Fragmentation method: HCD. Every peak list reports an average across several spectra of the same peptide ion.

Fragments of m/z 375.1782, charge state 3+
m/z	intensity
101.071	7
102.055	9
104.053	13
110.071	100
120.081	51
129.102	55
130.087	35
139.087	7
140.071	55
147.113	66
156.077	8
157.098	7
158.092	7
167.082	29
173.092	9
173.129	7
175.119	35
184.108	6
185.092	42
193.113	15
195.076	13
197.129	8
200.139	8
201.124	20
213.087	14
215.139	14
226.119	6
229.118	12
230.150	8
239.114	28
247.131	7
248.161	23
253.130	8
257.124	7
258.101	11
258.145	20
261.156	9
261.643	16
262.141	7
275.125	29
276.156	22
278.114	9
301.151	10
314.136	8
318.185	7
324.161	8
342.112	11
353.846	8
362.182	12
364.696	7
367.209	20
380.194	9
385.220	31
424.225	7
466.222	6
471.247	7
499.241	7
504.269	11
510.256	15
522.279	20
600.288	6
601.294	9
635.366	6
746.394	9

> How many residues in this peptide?
Its length is 9 residues.

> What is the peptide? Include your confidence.
  Q[-17.0265]TM[+15.9949]EIHHTK: very high

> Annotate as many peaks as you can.
- 102.055: Imm-E
- 104.053: Imm-M
- 110.071: Imm-H
- 129.102: y1-H2O
- 130.087: y1-NH3
- 147.113: y1
- 184.108: y3-H2O²⁺
- 185.092: a2
- 193.113: y3²⁺
- 195.076: b2-H2O
- 213.087: b2
- 230.150: y2-H2O
- 239.114: int(HT)
- 247.131: int(HH-CO)
- 248.161: y2
- 253.130: y4-NH3²⁺
- 261.643: y4²⁺
- 262.141: y4²⁺ M+1
- 275.125: int(HH)
- 318.185: y5²⁺
- 342.112: b3-H2O
- 353.846: precursor-CH4SO³⁺
- 362.182: int(EIH-H2O)
- 367.209: y3-H2O
- 380.194: int(EIH)
- 385.220: y3
- 504.269: y4-H2O
- 522.279: y4
- 635.366: y5
- 746.394: y6-H2O

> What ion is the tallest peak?
Ion Imm-H is the peak at m/z 110.071: the immonium ion of histidine.

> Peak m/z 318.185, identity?
Ion y5²⁺ is the peak at m/z 318.185: the last 5 residues (IHHTK), charge 2+.

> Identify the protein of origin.
Superoxide dismutase [Mn] (sodA, P00448), residues 22 to 30.